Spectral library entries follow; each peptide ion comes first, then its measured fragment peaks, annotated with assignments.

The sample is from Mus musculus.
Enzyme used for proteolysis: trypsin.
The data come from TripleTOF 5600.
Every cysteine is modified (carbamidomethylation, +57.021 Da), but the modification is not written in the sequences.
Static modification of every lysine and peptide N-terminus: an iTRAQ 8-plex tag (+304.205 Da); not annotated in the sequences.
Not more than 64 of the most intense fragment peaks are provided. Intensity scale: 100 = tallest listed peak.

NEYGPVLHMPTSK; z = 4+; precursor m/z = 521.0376
<peaks>
    110.070 39 "imm. H"
    136.075 99 "imm. Y"
    141.093 21
    143.100 23
    143.111 10
    145.104 29
    147.110 15
    155.082 14
    157.098 10
    158.080 13
    159.102 16
    160.087 45
    161.110 13
    162.094 21
    163.110 16
    165.116 7
    166.100 8
    169.133 14
    174.134 11
    175.119 10
    188.154 7
    193.107 13
    197.128 8
    201.182 50
    203.183 25
    205.188 7
    219.193 31
    221.195 17
    223.155 8
    234.126 9
    251.150 20
    254.151 9 "int(GPV)"
    269.106 14
    305.209 58 "whole tag"
    307.186 8
    320.194 10
    322.237 9
    323.219 21
    348.232 10
    350.218 10 "int(VLH)"
    362.244 11
    381.161 8
    382.191 10 "int(LHM)"
    391.254 10 "a1"
    418.296 11
    419.253 83 "b1"
    447.276 15
    451.315 28 "y1"
    461.300 10
    476.296 8
    504.296 13
    538.346 18 "y2"
    548.295 100 "b2"
    578.309 9 "int(PVLHM)"
    588.393 8
    635.330 13
    639.395 10 "y3"
    736.446 62 "y4"
    747.453 7
    768.386 8 "b4"
    825.505 7
    867.477 11 "y5"
    867.500 12
    1004.541 14 "y6"
</peaks>
Conf.: 99%

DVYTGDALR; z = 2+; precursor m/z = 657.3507
<peaks>
    136.076 5 "imm. Y"
    143.103 4
    145.106 3
    158.078 4
    158.091 3 "y1-NH3"
    159.104 4
    160.087 29
    162.094 8
    166.106 4
    175.120 14 "y1"
    201.174 3
    201.184 7
    203.182 4
    205.189 4
    271.176 5 "y2-NH3"
    274.108 5
    335.184 3
    345.138 4
    359.241 31 "y3"
    359.258 4
    419.245 3
    420.234 39 "b1"
    437.172 3
    458.227 3
    488.233 3
    491.302 3
    519.306 13 "b2"
    531.289 5 "y5"
    632.347 6 "y6"
    654.367 4 "a3"
    682.377 5 "b3"
    778.383 3 "y7-NH3"
    783.417 3 "b4"
    795.369 3
    795.403 11 "y7"
    795.425 4
    876.460 3 "y8-H2O"
    894.441 18
    894.474 20 "y8"
    895.491 3
    904.458 3
    955.442 11
    955.470 13 "b6"
    965.472 3
    978.501 9
    992.450 4
    1009.449 5
    1009.488 38
    1009.514 11
    1026.482 4
    1026.501 4 "b7"
    1026.528 4
    1091.542 3
    1093.512 4
    1095.512 6
    1149.580 4
    1151.601 3
    1165.580 4
    1167.558 6
    1167.604 8
    1169.597 8
    1171.610 6
    1173.603 4
    1313.691 100
</peaks>
Conf.: 99%

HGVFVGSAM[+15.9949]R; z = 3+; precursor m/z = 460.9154
<peaks>
    110.073 47 "imm. H"
    129.101 8
    132.078 6
    141.095 9
    143.101 12
    145.109 7
    147.107 9
    155.083 5
    157.090 9
    158.082 18
    158.096 6
    160.088 100
    161.110 6
    162.095 29
    163.101 18
    165.116 5
    166.105 6
    172.112 5
    174.132 5
    175.121 14 "y1"
    198.089 7
    201.181 13
    203.188 11
    219.152 11
    219.198 7
    221.197 9
    250.150 31 "b2++"
    299.144 6
    299.678 7
    300.184 6
    305.200 5
    305.206 12
    305.211 7 "whole tag"
    305.223 6
    317.201 9
    323.220 11
    329.189 5
    414.273 7
    414.278 7 "a1"
    416.234 7
    442.257 12 "b6-H2O++"
    442.268 46 "b1"
    442.281 6
    471.301 9 "a2"
    473.246 45 "y5-CH4SO"
    473.260 13
    481.272 8
    499.291 22 "b2"
    537.253 11 "y5"
    552.361 5
    555.309 5
    570.365 18 "a3"
    570.369 9
    572.318 25 "y6-CH4SO"
    598.365 10 "b3"
    636.321 6 "y6"
    702.362 5
    719.365 8
    719.386 22 "y7-CH4SO"
    719.416 6
    745.431 7 "b4"
    818.460 9 "y8-CH4SO"
    820.435 7
    875.492 8
</peaks>
Conf.: 99%

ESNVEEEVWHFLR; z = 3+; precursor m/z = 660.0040
<peaks>
    102.059 11
    110.072 31 "imm. H"
    132.081 9
    141.099 16
    143.102 12
    145.109 8
    147.113 9
    159.095 38 "imm. W"
    175.122 30 "y1"
    201.184 26
    203.184 9
    219.197 16
    221.199 9
    233.168 10
    241.083 11 "int(EE-H2O)"
    257.139 15 "int(HF-CO)"
    259.095 16 "int(EE)"
    285.136 20 "int(HF)"
    305.215 13 "whole tag"
    324.151 24
    380.213 11
    406.268 10
    418.289 17
    418.309 12
    419.253 14
    420.241 10
    434.254 51 "b1"
    435.275 39 "y3"
    451.314 18
    471.216 11 "int(WHF)"
    503.266 16
    505.320 9
    521.273 10
    521.294 15 "b2"
    538.346 9
    572.332 43 "y4"
    607.334 11 "a3"
    635.326 100 "b3"
    636.342 11
    651.436 11
    706.417 14
    734.382 14
    734.399 26 "b4"
    758.406 46 "y5"
    758.424 28
    759.395 11
    837.470 9
    857.481 32 "y6"
    863.421 14
    863.450 17 "b5"
    881.501 9
    986.532 18 "y7"
    986.608 10
    992.477 20 "b6"
    1051.615 10
    1097.549 9 "y8-H2O"
    1099.670 9
    1115.568 20 "y8"
    1121.522 32 "b7"
    1220.586 8 "b8"
    1244.589 7 "y9"
    1244.628 23
    1281.814 9
    1299.802 8
</peaks>
Conf.: 99%